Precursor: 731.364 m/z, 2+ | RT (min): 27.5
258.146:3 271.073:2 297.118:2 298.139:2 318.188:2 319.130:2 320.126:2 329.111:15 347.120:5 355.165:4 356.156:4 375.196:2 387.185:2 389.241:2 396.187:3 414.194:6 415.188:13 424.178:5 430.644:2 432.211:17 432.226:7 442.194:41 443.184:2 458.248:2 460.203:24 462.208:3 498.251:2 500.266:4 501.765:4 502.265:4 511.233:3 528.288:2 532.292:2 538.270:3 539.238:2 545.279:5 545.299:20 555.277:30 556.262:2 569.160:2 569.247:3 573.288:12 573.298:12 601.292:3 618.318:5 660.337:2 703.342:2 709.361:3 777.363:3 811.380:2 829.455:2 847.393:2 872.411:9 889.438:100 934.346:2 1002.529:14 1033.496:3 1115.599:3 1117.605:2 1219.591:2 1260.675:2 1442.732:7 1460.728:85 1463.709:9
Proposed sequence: SDGSLIPSSSVGNNK (0.90)
Calculated monoisotopic mass: 1460.7107 Da
Explained intensity: 57%
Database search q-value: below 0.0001
Observed mass: 1460.713 Da
Order not fixed by the main ion series: S1-S4, P7-S9, S10-V11, N13-K15
Fragment ions: 258.15 [int GSL]; 329.11 [b4-H2O]; 347.12 [b4]; 375.20 [y3]; 415.19 [y4-NH3]; 432.21 [a5]; 432.23 [y4]; 442.19 [b5-H2O]; 460.20 [b5]; 501.77 [y10++]; 502.27 [y10++ M+1]; 555.28 [b6-H2O]; 573.29 [b6]; 601.29 [y6-NH3]; 618.32 [y6]; 872.41 [y9-NH3]; 889.44 [y9]; 1002.53 [y10]; 1115.60 [y11]

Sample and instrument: In terms of species, the sample is from Caulobacter vibrioides NA1000. Sample details: strain: NA1000; material: whole cells. Digestion was done with trypsin. Analysis was carried out on timsTOF Pro.